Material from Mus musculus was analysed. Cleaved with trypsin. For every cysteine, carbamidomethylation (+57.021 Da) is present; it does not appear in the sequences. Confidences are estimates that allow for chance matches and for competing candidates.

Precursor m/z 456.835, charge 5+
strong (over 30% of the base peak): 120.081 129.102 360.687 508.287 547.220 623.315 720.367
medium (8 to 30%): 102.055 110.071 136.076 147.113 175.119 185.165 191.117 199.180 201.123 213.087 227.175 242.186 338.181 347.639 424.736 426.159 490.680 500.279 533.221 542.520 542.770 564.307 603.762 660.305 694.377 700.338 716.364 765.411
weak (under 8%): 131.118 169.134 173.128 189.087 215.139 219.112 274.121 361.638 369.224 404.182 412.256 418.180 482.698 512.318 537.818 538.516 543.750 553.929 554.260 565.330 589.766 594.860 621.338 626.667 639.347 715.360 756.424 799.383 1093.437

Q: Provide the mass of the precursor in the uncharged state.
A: With 1.00728 as the proton mass, (m/z − 1.00728) × 5 = 2279.139 Da.

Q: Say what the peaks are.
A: 175.119 y(1) +R; 338.181 y(2) +Y; 508.287 y(4) +GL; 623.315 y(5) +N[Deamidated]; 720.367 y(6) +P; 360.687 y(6)^2+; 424.736 y(7)^2+ +K; 537.818 y(9)^2+ +LL; 626.667 y(16)^3+; 274.121 b(2) +IC; 418.180 b(7)^2+; 482.698 b(8)^2+ +E; 1093.437 b(9) +E; 547.220 b(9)^2+; 603.762 b(10)^2+ +L; 660.305 b(11)^2+ +L; 199.180 LL-CO internal; 213.087 PN[Deamidated] internal; 227.175 LL internal; 242.186 LK internal; 102.055 immonium E; 110.071 immonium H; 136.076 immonium Y

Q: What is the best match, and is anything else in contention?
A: ICEHGTHEELLLKPN[Deamidated]GLYR (prob. 0.99)

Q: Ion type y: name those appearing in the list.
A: y1, y2, y4, y5, y6, y7, y9 and y16.

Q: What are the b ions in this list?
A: b2, b7, b8, b9, b10 and b11.

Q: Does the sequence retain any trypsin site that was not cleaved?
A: The peptide contains none.